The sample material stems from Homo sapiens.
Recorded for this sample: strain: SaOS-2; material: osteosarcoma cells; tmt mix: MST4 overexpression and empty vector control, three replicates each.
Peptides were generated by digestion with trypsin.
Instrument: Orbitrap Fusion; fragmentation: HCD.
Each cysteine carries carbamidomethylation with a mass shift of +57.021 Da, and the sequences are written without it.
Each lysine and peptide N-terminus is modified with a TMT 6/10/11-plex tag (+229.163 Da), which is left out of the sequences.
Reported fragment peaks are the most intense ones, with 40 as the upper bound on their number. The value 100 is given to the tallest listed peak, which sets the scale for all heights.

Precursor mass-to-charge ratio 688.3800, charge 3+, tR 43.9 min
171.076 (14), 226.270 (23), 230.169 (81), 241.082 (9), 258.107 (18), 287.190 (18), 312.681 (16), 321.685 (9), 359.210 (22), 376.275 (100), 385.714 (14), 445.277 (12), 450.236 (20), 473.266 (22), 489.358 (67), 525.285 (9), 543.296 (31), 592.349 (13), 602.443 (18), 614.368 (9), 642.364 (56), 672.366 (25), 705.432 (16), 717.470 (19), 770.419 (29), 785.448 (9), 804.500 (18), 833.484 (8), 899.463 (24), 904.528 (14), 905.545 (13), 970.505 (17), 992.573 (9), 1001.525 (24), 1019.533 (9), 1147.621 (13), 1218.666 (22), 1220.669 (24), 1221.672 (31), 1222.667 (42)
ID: EPSVQEATSTSDILK
Confidence: confident
Mods: only the fixed ones
Calculated mass: 2062.1200 Da
Bond coverage: 13 of 14
Protein match: Serine/arginine repetitive matrix protein 1 (SRRM1, Q8IYB3)
Taxon: Homo sapiens
Observed mass: 2062.118 Da
Identified fragments:
230.169 → whole tag
258.107 → QE internal
359.210 → b(1)
376.275 → y(1)
489.358 → y(2)
525.285 → b(3)-H2O
543.296 → b(3)
602.443 → y(3)
614.368 → a(4)
642.364 → b(4)
717.470 → y(4)
770.419 → b(5)
804.500 → y(5)
899.463 → b(6)
905.545 → y(6)
970.505 → b(7)
992.573 → y(7)